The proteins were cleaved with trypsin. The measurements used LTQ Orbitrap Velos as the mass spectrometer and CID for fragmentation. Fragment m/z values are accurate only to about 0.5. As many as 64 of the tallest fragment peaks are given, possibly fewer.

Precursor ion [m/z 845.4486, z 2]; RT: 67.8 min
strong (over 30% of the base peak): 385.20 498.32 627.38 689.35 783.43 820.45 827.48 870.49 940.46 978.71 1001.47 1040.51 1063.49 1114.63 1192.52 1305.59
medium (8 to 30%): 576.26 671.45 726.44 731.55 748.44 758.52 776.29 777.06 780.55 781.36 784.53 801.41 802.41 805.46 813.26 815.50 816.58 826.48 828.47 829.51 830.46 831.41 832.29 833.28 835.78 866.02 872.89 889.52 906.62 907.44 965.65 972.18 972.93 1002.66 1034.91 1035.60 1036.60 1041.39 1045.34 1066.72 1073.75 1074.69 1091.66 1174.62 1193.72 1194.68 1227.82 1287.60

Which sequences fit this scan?
LDSM(ox)ILMSGVELPIR
Reliability: near certain

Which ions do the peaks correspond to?
385.20 (y_3), 498.32 (y_4), 627.38 (y_5), 726.44 (y_6), 783.43 (y_7), 870.49 (y_8), 1001.47 (y_9), 1114.63 (y_10), 1227.82 (y_11), 731.55 (y_13(2+)), 576.26 (b_5), 689.35 (b_6), 820.45 (b_7), 907.44 (b_8), 1063.49 (b_10), 1192.52 (b_11), 1305.59 (b_12), 1174.62 (b_11-H2O), 1287.60 (b_12-H2O), 784.53 (y_7 13C), 1002.66 (y_9 13C), 1193.72 (b_11 13C)